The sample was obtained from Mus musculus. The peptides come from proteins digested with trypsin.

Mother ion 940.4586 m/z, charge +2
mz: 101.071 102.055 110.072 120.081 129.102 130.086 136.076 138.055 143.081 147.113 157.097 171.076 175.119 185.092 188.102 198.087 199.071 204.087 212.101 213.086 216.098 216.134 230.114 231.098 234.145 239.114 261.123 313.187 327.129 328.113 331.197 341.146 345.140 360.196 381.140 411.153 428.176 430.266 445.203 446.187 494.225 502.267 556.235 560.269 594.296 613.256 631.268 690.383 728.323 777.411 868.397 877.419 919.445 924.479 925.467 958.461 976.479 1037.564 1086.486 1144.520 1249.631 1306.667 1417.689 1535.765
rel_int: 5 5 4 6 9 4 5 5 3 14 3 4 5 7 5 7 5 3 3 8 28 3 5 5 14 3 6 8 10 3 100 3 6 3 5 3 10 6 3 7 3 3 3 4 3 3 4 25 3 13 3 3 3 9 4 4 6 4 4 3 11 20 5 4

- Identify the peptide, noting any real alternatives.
    NTETQGPDLFSPYVPSK: 99%

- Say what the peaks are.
  Q immonium: 101.07
E immonium: 102.06
F immonium: 120.08
y1-H2O+: 129.10
y1-NH3+: 130.09
Y immonium: 136.08
y1+: 147.11
int SP-CO: 157.10
int SP: 185.09
a2+: 188.10
b2-H2O+: 198.09
b2-NH3+: 199.07
int TQ-H2O: 212.10
int PD: 213.09
b2+: 216.10
y2-H2O+: 216.13
int TQ: 230.11
int TE: 231.10
y2+: 234.15
int PY: 261.12
y3-H2O+: 313.19
b3-H2O+: 327.13
b3-NH3+: 328.11
y3+: 331.20
b3+: 345.14
b4-H2O+: 428.18
y4+: 430.27
b4+: 446.19
b5-H2O+: 556.24
int PDLFS: 560.27
b6-H2O+: 613.26
b6+: 631.27
y6+: 690.38
b7+: 728.32
y7+: 777.41
y8+: 924.48
y9+: 1037.56
y12+: 1306.67
y13-NH3+: 1417.69
y14+: 1535.77

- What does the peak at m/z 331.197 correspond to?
  m/z 331.197 is labelled y3+, which refers to the last 3 residues (PSK), charge 1+.

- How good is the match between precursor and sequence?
  Against the calculated m/z of 940.4573, the error is +1.4 ppm.